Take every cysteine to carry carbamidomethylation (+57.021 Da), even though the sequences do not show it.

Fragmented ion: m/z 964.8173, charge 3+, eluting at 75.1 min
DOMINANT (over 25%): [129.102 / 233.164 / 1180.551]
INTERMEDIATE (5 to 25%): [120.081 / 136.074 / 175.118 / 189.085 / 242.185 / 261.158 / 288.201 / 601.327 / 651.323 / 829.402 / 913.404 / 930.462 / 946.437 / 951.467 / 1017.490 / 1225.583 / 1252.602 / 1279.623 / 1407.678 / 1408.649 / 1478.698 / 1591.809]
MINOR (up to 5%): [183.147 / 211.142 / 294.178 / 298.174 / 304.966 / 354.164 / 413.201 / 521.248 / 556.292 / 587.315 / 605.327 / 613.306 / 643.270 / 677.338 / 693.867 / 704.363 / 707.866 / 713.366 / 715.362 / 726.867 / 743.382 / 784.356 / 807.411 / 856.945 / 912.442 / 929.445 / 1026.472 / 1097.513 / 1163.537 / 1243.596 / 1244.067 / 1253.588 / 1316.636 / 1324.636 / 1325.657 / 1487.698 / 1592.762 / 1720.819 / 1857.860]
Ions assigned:
| m/z | ion |
|---|---|
| 175.118 | y_1 +R |
| 288.201 | y_2 +L |
| 601.327 | y_5 +PSE |
| 715.362 | y_6 +N |
| 829.402 | y_7 +N |
| 930.462 | y_8 +T |
| 1017.490 | y_9 +S |
| 1180.551 | y_10 +Y |
| 1279.623 | y_11 +V |
| 1407.678 | y_12 +Q |
| 1478.698 | y_13 +A |
| 1591.809 | y_14 +L |
| 1720.819 | y_15 +E |
| 1857.860 | y_16 +H |
| 929.445 | y_16(2+) |
| 1252.602 | y_22(2+) |
| 1316.636 | y_23(2+) +K |
| 261.158 | b_2 +FI |
| 651.323 | b_11(2+) |
| 707.866 | b_12(2+) +L |
| 743.382 | b_13(2+) +A |
| 807.411 | b_14(2+) +Q |
| 856.945 | b_15(2+) +V |
| 912.442 | y_8-H2O |
| 1163.537 | y_10-NH3 |
| 1243.596 | y_22-H2O(2+) |
| 1244.067 | y_22-NH3(2+) |
| 233.164 | a_2 |
| 183.147 | int. PL-CO |
| 189.085 | int. ST |
| 211.142 | int. PL |
| 242.185 | int. IK |
| 298.174 | int. PLS |
| 413.201 | int. PLSN[Deamidated] |
| 120.081 | immonium F |
| 136.074 | immonium Y |
Match: FIKPLSN[Deamidated]AYHELAQVYSTNNPSELR 85%
Modified residues: deamidation on N7
Intensity explained: 57%
Bonds covered: 16 of 24
Order taken from the database: F1-I2, P4-Y9, P21-E23

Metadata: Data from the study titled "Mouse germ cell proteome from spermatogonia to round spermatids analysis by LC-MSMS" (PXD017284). Sample origin: Mus musculus. Sample details: material: male germ cells; fraction: fraction 4. Digestion of the proteins employed trypsin. Instrument and fragmentation method: Q Exactive HF, HCD.